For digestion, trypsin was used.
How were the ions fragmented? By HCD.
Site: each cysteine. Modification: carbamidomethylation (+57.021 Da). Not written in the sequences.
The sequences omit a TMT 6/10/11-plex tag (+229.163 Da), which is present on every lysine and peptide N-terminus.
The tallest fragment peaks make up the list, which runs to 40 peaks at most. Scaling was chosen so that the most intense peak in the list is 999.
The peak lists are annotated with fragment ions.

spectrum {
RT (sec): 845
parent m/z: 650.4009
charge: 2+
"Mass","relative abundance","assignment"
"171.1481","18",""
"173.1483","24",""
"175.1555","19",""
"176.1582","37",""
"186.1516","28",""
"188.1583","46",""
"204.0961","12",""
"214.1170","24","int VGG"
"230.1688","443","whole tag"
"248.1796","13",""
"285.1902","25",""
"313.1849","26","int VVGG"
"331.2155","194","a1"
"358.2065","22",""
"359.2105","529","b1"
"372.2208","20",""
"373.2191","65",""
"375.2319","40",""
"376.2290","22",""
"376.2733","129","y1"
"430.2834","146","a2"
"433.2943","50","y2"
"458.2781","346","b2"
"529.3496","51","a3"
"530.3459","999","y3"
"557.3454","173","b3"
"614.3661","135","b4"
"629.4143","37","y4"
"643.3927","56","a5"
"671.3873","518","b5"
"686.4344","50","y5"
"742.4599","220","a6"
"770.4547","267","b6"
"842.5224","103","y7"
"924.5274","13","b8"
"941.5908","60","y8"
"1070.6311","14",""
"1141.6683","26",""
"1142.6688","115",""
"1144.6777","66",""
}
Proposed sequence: EVVGGVPGK
Conf.: confident
Chemical formula: C53[13C]8H104N12[15N]2O16 | Monoisotopic mass: 1298.7964 Da | Explained intensity: 88% | Cleavages seen: 8 of 8 | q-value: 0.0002 | Residues the ladder does not order: none